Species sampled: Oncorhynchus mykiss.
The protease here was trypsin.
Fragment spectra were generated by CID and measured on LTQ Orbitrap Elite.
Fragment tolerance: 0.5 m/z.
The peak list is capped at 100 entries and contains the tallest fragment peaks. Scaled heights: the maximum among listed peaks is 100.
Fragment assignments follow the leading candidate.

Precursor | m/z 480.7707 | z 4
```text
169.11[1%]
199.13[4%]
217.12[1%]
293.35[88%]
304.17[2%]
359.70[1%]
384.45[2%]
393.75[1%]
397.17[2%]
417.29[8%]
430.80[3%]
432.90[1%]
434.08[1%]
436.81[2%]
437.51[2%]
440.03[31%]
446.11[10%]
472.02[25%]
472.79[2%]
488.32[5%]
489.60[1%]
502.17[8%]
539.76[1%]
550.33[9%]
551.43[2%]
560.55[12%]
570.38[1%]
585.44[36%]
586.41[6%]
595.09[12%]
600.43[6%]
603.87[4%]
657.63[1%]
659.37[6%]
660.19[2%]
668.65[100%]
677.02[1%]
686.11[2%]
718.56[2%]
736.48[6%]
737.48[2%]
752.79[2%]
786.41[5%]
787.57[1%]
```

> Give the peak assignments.
- 304.17: y2
- 417.29: y3
- 488.32: y4
- 585.44: y5
- 293.35: y5²⁺
- 550.33: b5
- 736.48: b7
- 560.55: b11²⁺
- 603.87: b12²⁺
- 668.65: b13²⁺
- 446.11: b13³⁺
- 502.17: b15³⁺
- 659.37: b13-H2O²⁺
- 595.09: b12-H2O²⁺ or y17³⁺
- 586.41: y5 M+1
- 737.48: b7 M+1

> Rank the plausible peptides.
{"HSVLISVKPSASEPAIER": 0.99}

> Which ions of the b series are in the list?
b5, b7, b11, b12, b13 and b15.

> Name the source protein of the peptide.
Vitellogenin (vtg1, Q92093), residues 1025 to 1042; number of other genes with the same peptide: 24.

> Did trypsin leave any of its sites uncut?
None.

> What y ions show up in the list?
y2, y3, y4 and y5.